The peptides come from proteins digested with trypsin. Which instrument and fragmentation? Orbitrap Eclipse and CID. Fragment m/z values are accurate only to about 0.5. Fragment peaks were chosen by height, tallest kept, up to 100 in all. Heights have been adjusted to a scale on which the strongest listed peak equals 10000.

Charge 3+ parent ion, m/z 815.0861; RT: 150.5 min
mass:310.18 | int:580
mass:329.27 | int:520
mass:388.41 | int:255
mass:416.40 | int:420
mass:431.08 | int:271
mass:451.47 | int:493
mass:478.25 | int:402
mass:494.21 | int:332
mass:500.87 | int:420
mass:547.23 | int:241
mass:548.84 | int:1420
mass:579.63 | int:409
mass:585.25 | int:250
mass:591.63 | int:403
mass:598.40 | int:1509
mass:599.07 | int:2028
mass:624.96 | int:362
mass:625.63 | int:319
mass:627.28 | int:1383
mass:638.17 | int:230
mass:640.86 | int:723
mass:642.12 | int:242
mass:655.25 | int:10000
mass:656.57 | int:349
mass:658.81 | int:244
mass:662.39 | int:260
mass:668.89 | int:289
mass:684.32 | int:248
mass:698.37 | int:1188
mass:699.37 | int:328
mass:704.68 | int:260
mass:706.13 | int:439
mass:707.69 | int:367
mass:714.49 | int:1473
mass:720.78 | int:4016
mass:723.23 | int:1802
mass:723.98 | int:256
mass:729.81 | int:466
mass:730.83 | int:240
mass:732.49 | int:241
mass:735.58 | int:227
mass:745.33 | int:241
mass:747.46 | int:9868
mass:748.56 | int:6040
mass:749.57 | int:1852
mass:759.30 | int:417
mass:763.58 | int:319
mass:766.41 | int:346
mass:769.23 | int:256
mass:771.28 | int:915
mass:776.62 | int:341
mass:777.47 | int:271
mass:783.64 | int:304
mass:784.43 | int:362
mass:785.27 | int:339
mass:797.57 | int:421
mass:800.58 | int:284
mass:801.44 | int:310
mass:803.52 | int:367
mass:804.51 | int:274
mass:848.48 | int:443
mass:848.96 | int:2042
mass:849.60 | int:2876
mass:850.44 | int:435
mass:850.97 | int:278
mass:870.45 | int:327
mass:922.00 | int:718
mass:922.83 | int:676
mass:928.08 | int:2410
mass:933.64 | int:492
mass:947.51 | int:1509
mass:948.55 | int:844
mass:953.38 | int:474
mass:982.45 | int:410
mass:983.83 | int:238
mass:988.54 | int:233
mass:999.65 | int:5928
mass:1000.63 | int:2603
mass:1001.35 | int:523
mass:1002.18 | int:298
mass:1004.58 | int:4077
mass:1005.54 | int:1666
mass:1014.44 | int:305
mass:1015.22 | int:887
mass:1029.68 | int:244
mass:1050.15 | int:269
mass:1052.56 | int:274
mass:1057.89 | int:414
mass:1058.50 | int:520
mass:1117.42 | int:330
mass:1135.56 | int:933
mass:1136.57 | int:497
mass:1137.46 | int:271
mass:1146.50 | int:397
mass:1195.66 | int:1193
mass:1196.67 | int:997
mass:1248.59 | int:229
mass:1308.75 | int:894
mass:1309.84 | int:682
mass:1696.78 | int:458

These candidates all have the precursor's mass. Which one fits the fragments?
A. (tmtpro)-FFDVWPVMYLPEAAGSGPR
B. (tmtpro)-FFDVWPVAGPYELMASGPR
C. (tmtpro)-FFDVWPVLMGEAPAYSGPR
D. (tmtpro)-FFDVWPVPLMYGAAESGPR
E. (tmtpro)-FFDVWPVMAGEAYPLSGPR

C = (tmtpro)-FFDVWPVLMGEAPAYSGPR. Compare the matched b and y ions: 11 for A, 11 for B, 17 for C, 10 for D and 12 for E.

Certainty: secure
Ion assignments: 329.27 is y3 | 416.40 is y4 | 548.84 is b6^2+ | 598.40 is b7^2+ | 624.96 is y12^2+ | 655.25 is b8^2+ | 714.49 is b3 | 720.78 is b9^2+ | 723.23 is y14^2+ | 747.46 is y7 | 748.56 is y7 isotope | 801.44 is y8-17 | 848.96 is b12^2+ | 947.51 is y9 | 948.55 is y9 isotope | 999.65 is b5 | 1000.63 is b5 isotope | 1004.58 is y10 | 1005.54 is y10 isotope | 1135.56 is y11 | 1136.57 is y11 isotope | 1195.66 is b7 | 1196.67 is b7 isotope | 1248.59 is y12 | 1308.75 is b8 | 1309.84 is b8 isotope